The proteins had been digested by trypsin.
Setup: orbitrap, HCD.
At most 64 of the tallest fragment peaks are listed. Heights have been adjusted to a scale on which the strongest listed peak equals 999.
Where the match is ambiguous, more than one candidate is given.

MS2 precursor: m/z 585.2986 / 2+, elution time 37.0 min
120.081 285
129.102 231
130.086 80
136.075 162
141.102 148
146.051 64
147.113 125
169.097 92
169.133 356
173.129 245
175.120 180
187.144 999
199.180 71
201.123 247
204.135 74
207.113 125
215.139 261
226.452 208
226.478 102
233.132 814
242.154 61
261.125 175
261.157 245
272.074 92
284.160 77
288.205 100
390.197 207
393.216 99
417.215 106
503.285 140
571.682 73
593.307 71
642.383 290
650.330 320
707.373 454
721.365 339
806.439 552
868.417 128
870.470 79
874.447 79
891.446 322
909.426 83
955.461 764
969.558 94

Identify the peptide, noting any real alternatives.
  TISFAGAEAFR 0.99

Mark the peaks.
187.144 (a2); 955.461 (y9); 721.365 (y7); 650.330 (y6); 120.081 (Imm-F); 215.139 (b2); 175.120 (y1); 284.160 (b3-H2O); 593.307 (y5)

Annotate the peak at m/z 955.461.
m/z 955.461 is identified as y9, representing the last 9 residues (SFAGAEAFR), charge 1+.

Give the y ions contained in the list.
y1, y5, y6, y7 and y9.

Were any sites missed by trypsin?
No missed sites.